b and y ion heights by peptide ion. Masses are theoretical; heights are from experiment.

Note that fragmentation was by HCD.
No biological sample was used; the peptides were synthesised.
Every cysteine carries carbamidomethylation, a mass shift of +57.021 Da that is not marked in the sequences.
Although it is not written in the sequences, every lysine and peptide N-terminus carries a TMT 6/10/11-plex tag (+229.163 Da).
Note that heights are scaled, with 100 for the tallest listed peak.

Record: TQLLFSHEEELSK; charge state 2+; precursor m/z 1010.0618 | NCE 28
331.218/31 b1
376.276/69 y1
459.276/56 b2
463.308/58 y2
572.361/73 b3
576.392/58 y3
685.445/100 b4
705.434/34 y4
832.513/85 b5
834.477/37 y5
919.545/46 b6
963.520/32 y6
1056.604/30 b7
1100.578/60 y7
1185.646/26 b8
1187.611/67 y8
1334.679/56 y9
1443.732/27 b10
1447.763/29 y10

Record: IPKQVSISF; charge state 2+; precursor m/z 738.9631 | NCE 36
166.086/4 y1
253.118/8 y2
343.254/70 b1
463.315/30 b4²⁺
512.850/40 b5²⁺
556.366/100 b6²⁺
567.840/1 y8²⁺
612.908/33 b7²⁺
656.424/25 b8²⁺
797.565/2 b3
925.624/6 b4
1024.692/3 b5
1037.619/6 y7
1111.724/5 b6
1134.672/92 y8
1224.808/1 b7

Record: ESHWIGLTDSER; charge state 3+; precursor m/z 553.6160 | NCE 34
175.119/10 y1
292.156/19 b3²⁺
304.162/1 y2
359.213/4 b1
385.195/61 b4²⁺
391.194/21 y3
441.737/9 b5²⁺
446.245/13 b2
470.248/16 b6²⁺
506.221/5 y4
526.790/1 b7²⁺
583.304/100 b3
607.268/15 y5
634.827/1 b9²⁺
720.352/8 y6
769.383/6 b4
777.374/78 y7
890.458/27 y8
1076.537/3 y9

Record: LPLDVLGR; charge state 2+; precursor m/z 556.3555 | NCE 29
175.119/12 y1
232.140/2 y2
343.254/83 b1
345.224/2 y3
385.232/4 y7²⁺
444.293/87 y4
553.391/4 b3
559.320/3 y5
668.418/83 b4
672.404/2 y6
767.486/19 b5
769.457/100 y7
880.570/12 b6
937.592/9 b7

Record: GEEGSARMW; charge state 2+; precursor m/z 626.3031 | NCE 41
205.097/39 y1
287.192/17 b1
336.138/8 y2
416.234/46 b2
458.738/52 b7²⁺
492.239/7 y3
545.277/40 b3
563.276/8 y4
602.298/46 b4
650.308/17 y5
689.330/100 b5
707.329/53 y6
760.367/47 b6
836.372/42 y7

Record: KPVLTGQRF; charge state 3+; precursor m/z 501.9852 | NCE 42
166.086/22 y1
294.218/91 b1²⁺
322.187/11 y2
342.744/20 b2²⁺
392.278/100 b3²⁺
448.820/66 b4²⁺
450.246/4 y3
499.344/38 b5²⁺
507.267/19 y4
527.855/27 b6²⁺
587.428/31 b1
591.884/19 b7²⁺
608.315/30 y5
721.399/31 y6
783.549/4 b3
820.468/14 y7
896.633/2 b4
917.520/95 y8

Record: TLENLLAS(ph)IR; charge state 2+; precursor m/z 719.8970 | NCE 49
175.119/82 y1
288.203/23 y2
331.218/62 b1
444.302/31 b2
573.345/61 b3
687.387/100 b4
800.472/28 b5
913.556/3 b6

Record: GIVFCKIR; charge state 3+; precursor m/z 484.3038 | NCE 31
175.119/71 y1
287.192/6 b1
288.203/4 y2
323.234/4 y3²⁺
400.276/31 b2
403.249/3 y4²⁺
476.784/6 y5²⁺
499.344/52 b3
526.318/11 y6²⁺
582.354/100 b6²⁺
582.860/56 y7²⁺
638.896/64 b7²⁺
645.461/2 y3
646.413/21 b4
805.492/3 y4
806.443/3 b5
952.560/5 y5
1051.628/2 y6

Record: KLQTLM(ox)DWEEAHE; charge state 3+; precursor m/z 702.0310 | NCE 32
148.060/5 y1
285.119/100 y2
294.218/9 b1²⁺
350.760/8 b2²⁺
356.156/27 y3
414.789/18 b3²⁺
465.313/20 b4²⁺
485.199/8 y4
521.855/23 b5²⁺
587.428/11 b1
595.373/9 b6²⁺
614.242/3 y5
652.886/59 b7²⁺
745.926/18 b8²⁺
800.321/9 y6
810.447/29 b9²⁺
828.571/3 b3
874.968/35 b10²⁺
910.487/24 b11²⁺
915.348/3 y7
1042.703/3 b5

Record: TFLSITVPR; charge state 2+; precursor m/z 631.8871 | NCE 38
175.119/57 y1
272.172/100 y2
331.218/72 b1
371.240/17 y3
472.288/17 y4
478.286/45 b2
585.372/12 y5
591.370/45 b3
672.404/32 y6
678.402/58 b4
785.488/20 y7
791.486/30 b5
892.534/48 b6
932.556/32 y8
991.603/13 b7

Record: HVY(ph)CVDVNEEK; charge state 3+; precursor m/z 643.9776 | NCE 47
233.652/5 b2²⁺
355.167/67 b3²⁺
367.229/100 b1
376.276/51 y1
435.183/12 b4²⁺
466.298/67 b2
505.318/28 y2
634.361/13 y3
709.327/28 b3
748.404/14 y4
869.358/7 b4
1083.453/8 b6